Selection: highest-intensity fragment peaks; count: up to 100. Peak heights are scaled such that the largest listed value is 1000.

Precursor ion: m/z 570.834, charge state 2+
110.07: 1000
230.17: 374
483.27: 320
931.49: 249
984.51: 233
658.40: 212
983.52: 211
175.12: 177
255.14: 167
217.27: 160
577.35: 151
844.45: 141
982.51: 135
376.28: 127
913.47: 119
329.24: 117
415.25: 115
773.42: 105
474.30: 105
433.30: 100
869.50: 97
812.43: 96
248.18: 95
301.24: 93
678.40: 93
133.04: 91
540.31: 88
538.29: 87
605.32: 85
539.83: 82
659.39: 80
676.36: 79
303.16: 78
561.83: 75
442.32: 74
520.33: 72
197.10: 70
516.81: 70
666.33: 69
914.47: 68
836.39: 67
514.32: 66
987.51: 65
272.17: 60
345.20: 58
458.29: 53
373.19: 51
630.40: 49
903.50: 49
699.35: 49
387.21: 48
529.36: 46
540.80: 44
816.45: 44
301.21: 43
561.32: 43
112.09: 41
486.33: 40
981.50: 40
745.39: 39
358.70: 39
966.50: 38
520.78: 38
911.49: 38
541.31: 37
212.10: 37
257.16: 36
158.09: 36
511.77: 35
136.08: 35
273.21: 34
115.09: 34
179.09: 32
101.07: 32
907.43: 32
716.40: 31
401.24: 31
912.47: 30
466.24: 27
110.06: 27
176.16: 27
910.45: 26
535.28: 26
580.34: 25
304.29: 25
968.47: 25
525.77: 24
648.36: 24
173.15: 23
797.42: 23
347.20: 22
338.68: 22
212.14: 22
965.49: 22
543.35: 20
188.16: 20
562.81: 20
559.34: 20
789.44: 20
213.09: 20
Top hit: [TMT6plex]-VLSEPNPR [confident, 98%]
Modifications: a TMT 6/10/11-plex tag on the N-terminus; Chemical formula: C47[13C]4H86N13[15N]O15; Theoretical neutral mass: 1139.6502 Da; Share of listed intensity explained: 26%; Bond coverage: 6 of 7; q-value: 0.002; Source protein: Multifunctional protein CAD (Cad, A0A8I5ZMM2); Location: 318-325; Organism: Rattus norvegicus; Measured neutral mass: 1139.653 Da
Fragment ions: 112.09 -> imm R-NH3, 158.09 -> y1-NH3, 175.12 -> y1, 230.17 -> cleaved tag, 255.14 -> y2-NH3, 272.17 -> y2, 301.24 -> a1, 329.24 -> b1, 442.32 -> b2, 466.24 -> y4-NH3, 483.27 -> y4, 529.36 -> b3, 561.83 -> prec-H2O(2+), 630.40 -> a4, 658.40 -> b4, 699.35 -> y6, 812.43 -> y7, 869.50 -> b6

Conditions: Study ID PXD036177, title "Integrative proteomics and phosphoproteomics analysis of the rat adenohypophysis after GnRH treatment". Sampled organism(s): Rattus norvegicus. The sample: material: adenohypophysis; multiplexed conditions: negative control and GnRH (gonadorelin) treated. The enzyme used for digestion was trypsin. The fragmentation method was HCD, and the measurements were made on Q Exactive HF.